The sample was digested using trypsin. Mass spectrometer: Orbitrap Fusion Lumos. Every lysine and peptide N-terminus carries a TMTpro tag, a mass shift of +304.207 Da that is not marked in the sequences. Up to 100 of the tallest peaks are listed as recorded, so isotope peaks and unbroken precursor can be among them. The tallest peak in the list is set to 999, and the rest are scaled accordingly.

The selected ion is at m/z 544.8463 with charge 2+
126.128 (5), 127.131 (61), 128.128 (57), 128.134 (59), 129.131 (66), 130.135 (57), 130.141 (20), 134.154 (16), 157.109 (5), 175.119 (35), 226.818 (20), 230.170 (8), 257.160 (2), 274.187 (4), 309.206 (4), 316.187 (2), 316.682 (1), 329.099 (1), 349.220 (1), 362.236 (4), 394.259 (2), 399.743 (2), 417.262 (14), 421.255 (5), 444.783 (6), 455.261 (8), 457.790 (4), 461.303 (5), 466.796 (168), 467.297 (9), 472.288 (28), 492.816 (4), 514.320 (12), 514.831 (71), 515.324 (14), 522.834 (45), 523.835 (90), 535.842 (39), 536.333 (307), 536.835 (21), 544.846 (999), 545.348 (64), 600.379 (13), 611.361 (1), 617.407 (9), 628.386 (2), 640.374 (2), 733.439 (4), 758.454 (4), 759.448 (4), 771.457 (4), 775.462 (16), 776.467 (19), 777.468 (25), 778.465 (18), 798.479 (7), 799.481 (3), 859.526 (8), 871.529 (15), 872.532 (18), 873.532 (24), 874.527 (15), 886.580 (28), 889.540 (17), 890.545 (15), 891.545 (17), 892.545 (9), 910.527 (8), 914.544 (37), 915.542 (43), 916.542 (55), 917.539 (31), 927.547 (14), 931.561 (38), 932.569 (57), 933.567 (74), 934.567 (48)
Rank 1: GVRPTVR
Posterior probability: 0.98
Modified residues: only the fixed ones | Mass error: -0.6 ppm | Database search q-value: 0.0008
Fragment ions: reporter ion 126.128, reporter ion 127.131, reporter ion 128.128, reporter ion 128.134, reporter ion 129.131, reporter ion 130.135, reporter ion 130.141, reporter ion 134.154, y1-H2O 157.109, y1 175.119, y2-NH3 257.160, y2 274.187, b4-NH3++ 349.220, b1 362.236, b5-NH3++ 399.743, y4-NH3 455.261, b6++ 457.790, b2 461.303, y4 472.288, precursor-H2O++ 535.842, precursor-NH3++ 536.333, precursor-NH3++ M+1 536.835, precursor++ 544.846, precursor++ M+1 545.348, b3-NH3 600.379, y5-NH3 611.361, b3 617.407, y5 628.386, b5-NH3 798.479, b5-NH3 M+1 799.481